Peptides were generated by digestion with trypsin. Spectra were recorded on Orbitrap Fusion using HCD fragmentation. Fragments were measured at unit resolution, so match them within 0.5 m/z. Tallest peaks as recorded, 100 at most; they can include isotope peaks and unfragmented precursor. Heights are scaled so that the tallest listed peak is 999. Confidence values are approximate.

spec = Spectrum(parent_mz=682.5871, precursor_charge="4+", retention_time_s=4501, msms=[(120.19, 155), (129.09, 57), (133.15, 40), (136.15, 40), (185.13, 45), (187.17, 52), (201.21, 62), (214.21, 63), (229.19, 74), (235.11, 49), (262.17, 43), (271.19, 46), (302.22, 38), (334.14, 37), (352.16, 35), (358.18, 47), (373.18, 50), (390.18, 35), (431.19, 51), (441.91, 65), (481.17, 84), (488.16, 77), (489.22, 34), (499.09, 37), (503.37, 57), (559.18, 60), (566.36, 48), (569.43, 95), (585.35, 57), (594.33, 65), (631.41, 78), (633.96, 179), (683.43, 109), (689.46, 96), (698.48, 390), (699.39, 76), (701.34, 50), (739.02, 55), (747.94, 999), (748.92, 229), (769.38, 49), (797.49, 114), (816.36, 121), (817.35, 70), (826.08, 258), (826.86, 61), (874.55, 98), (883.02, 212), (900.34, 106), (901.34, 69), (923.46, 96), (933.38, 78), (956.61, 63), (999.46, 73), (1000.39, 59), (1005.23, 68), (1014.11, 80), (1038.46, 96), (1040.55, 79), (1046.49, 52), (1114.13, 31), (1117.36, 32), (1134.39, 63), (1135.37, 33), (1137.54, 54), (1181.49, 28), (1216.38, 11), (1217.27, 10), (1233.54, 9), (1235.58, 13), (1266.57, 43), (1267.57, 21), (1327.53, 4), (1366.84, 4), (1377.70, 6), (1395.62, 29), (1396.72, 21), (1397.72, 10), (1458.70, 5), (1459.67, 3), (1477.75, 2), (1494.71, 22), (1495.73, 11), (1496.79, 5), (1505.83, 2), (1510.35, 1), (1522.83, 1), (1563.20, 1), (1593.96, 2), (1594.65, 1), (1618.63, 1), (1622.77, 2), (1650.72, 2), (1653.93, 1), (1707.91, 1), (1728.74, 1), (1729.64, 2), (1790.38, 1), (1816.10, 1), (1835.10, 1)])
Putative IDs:
#1 VNDGPFADFNGVVEEVDYEKSRLK | 0.99
Modified residues: none; Molecular formula: C121H183N31O41; Calculated monoisotopic mass: 2726.3188 Da; Error: +0.2 ppm; Intensity explained: 61%; Precursor neutral mass: 2726.319 Da; Order taken from the database: V1-N2, D3-A7, Y18-E19, S21-K24
Peak identities: 120.19 Imm-F; 129.09 y1-H2O; 136.15 Imm-Y; 214.21 b2; 358.18 a4; 499.09 y12³⁺; 503.37 y4; 569.43 y9²⁺; 631.41 y5; 633.96 y10²⁺; 689.46 y11-H2O²⁺; 698.48 y11²⁺; 701.34 b7; 739.02 y12-H2O²⁺; 747.94 y12²⁺; 797.49 y13²⁺; 816.36 b8; 817.35 b8 iso1; 826.08 y14²⁺; 883.02 y15²⁺; 923.46 y7; 956.61 y16²⁺; 1014.11 y17²⁺; 1038.46 y8; 1114.13 y19-H2O²⁺; 1117.36 b11-NH3; 1134.39 b11; 1135.37 b11 iso1; 1137.54 y9; 1233.54 b12; 1266.57 y10; 1267.57 y10 iso1; 1395.62 y11; 1396.72 y11 iso1; 1494.71 y12; 1495.73 y12 iso1